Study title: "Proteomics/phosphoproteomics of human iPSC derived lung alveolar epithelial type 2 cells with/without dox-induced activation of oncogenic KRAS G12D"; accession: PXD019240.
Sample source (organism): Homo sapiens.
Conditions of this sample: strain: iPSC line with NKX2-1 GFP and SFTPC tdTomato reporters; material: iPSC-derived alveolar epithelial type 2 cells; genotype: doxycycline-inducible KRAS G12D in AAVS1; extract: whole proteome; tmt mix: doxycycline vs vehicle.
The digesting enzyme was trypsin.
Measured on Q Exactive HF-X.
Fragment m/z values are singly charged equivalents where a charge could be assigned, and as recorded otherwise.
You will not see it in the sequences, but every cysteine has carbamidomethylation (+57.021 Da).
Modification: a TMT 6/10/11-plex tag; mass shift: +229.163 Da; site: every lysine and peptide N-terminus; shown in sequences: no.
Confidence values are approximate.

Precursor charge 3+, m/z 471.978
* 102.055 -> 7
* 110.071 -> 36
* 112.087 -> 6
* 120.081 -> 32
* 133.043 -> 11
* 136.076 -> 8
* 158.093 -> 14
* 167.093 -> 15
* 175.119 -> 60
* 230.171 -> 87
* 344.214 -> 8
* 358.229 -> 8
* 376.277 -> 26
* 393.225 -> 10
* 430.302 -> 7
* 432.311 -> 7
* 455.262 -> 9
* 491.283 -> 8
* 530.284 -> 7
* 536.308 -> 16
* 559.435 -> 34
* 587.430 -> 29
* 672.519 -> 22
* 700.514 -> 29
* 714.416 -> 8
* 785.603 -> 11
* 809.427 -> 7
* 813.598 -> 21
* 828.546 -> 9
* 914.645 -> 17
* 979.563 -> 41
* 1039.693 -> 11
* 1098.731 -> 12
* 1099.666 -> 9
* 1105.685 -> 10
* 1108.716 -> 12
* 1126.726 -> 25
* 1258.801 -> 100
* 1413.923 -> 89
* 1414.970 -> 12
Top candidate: KILLSPER [probable, 90%]
Modifications: only the fixed ones
Elemental formula: C59[13C]8H118N14[15N]2O16
Bonds covered: 4 of 7
Protein: DNA-directed RNA polymerase II subunit RPB1 (POLR2A, P24928)
Residues: 213-220
Taxon: Homo sapiens
Neutral mass: 1412.912 Da
Stretches of unproven order: L4-E7
Assigned peaks: 102.055 = Imm-E, 112.087 = Imm-R-NH3, 158.093 = y1-NH3, 175.119 = y1, 230.171 = intact tag, 559.435 = a1, 587.430 = b1, 672.519 = a2, 700.514 = b2, 714.416 = y6, 785.603 = a3, 813.598 = b3, 1413.923 = p